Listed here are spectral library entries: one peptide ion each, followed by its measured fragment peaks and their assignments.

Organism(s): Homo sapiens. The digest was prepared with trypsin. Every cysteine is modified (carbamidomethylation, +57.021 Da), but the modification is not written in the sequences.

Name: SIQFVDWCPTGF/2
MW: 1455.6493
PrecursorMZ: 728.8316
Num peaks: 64
231.114 5
276.135 7 QF internal
290.114 7
321.127 6
324.154 13 y3
329.182 35 b3
334.134 5
359.139 11 CPT internal
382.091 5
415.200 6
421.207 100 y4
441.533 6
452.032 5
460.221 5
463.154 7
464.515 5
468.764 7
476.250 39 b4
490.225 11
497.254 7
500.163 5
510.125 6
526.323 5
537.974 6
543.200 5
551.233 6
553.773 5
557.315 13 b5-H2O
558.309 8
561.253 8
563.230 6 y5-H2O
564.230 6
575.318 22 b5
577.217 10
581.237 58 y5
583.252 8
589.739 5
595.364 6
603.315 5
611.265 5
620.195 7
635.675 7
635.774 6
659.234 5
659.290 7
672.337 19 b6-H2O
676.303 6
681.302 5
690.343 8 b6
700.239 6
708.284 6
724.017 5
747.317 6
817.324 6
876.426 15 b7
882.328 6
882.356 6
938.462 5
1008.466 5 a8
1034.453 6
1036.456 5 b8
1128.482 7 y9
1130.478 7
1163.513 6
Certainty: 0.99